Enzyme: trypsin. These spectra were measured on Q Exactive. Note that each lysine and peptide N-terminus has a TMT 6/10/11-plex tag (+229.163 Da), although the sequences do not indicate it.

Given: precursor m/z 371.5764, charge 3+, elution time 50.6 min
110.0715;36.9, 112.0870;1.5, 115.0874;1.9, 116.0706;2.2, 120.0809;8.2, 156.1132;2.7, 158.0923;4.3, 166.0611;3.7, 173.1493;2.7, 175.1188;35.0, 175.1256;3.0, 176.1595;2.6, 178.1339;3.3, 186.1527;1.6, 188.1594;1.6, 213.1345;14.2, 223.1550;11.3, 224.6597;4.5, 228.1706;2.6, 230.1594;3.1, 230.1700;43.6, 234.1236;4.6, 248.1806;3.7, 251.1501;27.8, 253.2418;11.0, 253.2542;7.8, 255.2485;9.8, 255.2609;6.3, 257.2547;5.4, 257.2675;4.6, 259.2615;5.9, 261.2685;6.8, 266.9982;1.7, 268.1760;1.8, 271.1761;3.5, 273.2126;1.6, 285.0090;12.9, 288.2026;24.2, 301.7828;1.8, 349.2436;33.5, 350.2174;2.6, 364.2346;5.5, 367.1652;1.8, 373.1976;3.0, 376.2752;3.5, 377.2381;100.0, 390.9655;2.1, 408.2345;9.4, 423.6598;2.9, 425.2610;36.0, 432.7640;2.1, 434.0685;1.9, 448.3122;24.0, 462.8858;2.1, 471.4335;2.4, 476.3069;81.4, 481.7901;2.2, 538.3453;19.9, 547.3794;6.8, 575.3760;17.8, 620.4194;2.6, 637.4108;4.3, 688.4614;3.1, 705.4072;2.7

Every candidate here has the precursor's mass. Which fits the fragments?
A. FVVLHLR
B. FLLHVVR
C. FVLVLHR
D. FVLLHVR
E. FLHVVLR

Choice A (FVVLHLR). The matched b and y ions number 10 for A, 2 for B, 7 for C, 4 for D and 3 for E.

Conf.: firm, 99%
Identified fragments: 110.0715 = H immonium, 112.0870 = R-NH3 immonium, 120.0809 = F immonium, 158.0923 = y1-NH3, 175.1188 = y1, 213.1345 = y3 2+, 223.1550 = internal-LH-CO, 230.1700 = tag ion, 251.1501 = internal-LH, 271.1761 = y2-NH3, 288.2026 = y2, 349.2436 = a1, 350.2174 = internal-VLH, 364.2346 = internal-LHL, 377.2381 = b1, 408.2345 = y3-NH3, 425.2610 = y3, 448.3122 = a2, 476.3069 = b2, 538.3453 = y4, 547.3794 = a3, 575.3760 = b3, 637.4108 = y5, 688.4614 = b4